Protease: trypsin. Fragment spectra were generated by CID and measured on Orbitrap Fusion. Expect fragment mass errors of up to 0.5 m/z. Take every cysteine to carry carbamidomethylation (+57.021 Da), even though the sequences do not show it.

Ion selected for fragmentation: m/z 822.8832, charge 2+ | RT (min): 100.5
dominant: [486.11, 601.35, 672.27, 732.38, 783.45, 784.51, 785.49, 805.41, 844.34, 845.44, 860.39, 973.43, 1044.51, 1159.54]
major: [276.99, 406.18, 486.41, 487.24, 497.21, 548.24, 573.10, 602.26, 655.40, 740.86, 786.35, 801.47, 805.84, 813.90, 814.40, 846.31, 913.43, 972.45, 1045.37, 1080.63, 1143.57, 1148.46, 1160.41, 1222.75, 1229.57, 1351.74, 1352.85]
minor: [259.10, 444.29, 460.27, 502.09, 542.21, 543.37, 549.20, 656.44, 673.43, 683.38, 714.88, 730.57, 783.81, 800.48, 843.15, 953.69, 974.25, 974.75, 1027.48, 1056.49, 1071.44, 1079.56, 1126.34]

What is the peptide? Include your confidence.
1) ADWEAVLQMDPQNK: 99%

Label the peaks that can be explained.
486.41 [y4+]; 601.35 [y5+ +D]; 732.38 [y6+ +M]; 860.39 [y7+ +Q]; 973.43 [y8+ +L]; 1143.57 [y10+ +AV]; 502.09 [b4+]; 672.27 [b6+ +AV]; 785.49 [b7+ +L]; 913.43 [b8+ +Q]; 1044.51 [b9+ +M]; 1159.54 [b10+ +D]; 1027.48 [b9-NH3+]; 813.90 [p-H2O++]; 602.26 [y5+ isotope]; 673.43 [b6+ isotope]; 786.35 [b7+ isotope]; 974.25 [y8+ isotope]; 1045.37 [b9+ isotope]; 1160.41 [b10+ isotope]

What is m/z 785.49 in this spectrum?
mz=785.49; ion=b7+; description=the first 7 residues (ADWEAVL), charge 1+

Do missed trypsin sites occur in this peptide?
No missed cleavages.